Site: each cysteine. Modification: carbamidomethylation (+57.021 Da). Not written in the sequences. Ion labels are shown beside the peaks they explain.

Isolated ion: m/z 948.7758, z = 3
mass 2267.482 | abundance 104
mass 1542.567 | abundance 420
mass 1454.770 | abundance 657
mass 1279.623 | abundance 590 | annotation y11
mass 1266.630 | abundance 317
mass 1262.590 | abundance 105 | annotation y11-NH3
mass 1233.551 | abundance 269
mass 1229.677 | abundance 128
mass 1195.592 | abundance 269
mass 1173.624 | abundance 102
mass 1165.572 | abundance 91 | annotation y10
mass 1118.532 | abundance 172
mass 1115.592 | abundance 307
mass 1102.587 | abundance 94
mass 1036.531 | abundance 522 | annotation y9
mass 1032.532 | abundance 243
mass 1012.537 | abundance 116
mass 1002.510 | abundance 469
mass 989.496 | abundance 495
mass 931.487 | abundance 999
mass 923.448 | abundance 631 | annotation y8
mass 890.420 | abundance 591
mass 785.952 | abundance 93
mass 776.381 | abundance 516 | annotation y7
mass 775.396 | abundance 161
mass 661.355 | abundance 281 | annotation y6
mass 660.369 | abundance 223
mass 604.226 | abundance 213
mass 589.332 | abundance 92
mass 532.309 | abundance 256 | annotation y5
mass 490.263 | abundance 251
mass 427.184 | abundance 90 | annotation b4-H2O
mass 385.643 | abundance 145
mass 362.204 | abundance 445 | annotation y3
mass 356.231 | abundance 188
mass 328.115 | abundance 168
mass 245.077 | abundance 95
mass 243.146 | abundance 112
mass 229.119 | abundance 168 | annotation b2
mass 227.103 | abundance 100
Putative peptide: LDESLCSPFTGMQVNELFDEGLSQK
Assignment confidence: good, 90%
Mods: only the fixed ones
Monoisotopic mass: 2843.2994 Da
Matched intensity: 33%
Bond coverage: 9 of 24
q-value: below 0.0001
Source protein: Electron transport complex, RnfABCDGE type, G subunit (rnfG, A0A0B7GRV7)

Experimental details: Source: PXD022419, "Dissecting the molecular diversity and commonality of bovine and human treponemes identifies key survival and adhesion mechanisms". Sample details: organism: Treponema phagedenis; material: cell pellet. Digest: trypsin. Which instrument? Q Exactive.